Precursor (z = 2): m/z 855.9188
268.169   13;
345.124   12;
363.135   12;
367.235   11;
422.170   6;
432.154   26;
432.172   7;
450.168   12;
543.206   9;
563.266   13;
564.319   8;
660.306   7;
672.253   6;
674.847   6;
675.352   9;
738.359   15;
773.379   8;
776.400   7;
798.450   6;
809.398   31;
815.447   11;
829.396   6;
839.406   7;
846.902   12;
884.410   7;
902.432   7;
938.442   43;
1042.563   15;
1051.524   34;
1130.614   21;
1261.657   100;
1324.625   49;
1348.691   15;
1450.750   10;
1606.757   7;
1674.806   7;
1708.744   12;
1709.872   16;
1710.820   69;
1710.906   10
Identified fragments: 564.319 is y4, 738.359 is y5, 809.398 is y6, 938.442 is y7, 1051.524 is y8, 1261.657 is y10, 1348.691 is y11, 674.847 is y11^2+, 363.135 is b3, 450.168 is b4, 660.306 is b6, 773.379 is b7, 902.432 is b8, 345.124 is b3-H2O, 432.154 is b4-H2O, 884.410 is b8-H2O, 422.170 is a4, 846.902 is precursor-H2O^2+, 1710.820 is precursor, 675.352 is y11^2+ isotope
Shortlist: {"C[+71.0371]STSPLLEAC[+71.0371]EFLR": "very strong, 99%"}
Modified residues: propionamide on C1 and propionamide on C10 | Precursor error: +6.6 ppm | Share of listed intensity explained: 64% | Bonds covered: 7 of 13 | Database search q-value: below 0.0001 | Protein match: Lactotransferrin (LTF, P02788) | Neutral mass: 1709.823 Da

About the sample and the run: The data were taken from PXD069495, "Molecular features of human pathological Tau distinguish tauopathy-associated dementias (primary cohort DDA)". The material is from Homo sapiens. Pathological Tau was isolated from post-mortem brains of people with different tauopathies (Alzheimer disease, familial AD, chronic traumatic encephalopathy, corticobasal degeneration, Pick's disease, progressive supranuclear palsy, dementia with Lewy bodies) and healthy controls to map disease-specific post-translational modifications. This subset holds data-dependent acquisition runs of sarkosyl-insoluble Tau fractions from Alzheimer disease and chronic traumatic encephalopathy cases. Conditions of this sample: material: cerebral cortex; clinical group: Alzheimer disease; extract: sarkosyl-insoluble fraction. The digest was prepared with trypsin. Measured on timsTOF Pro.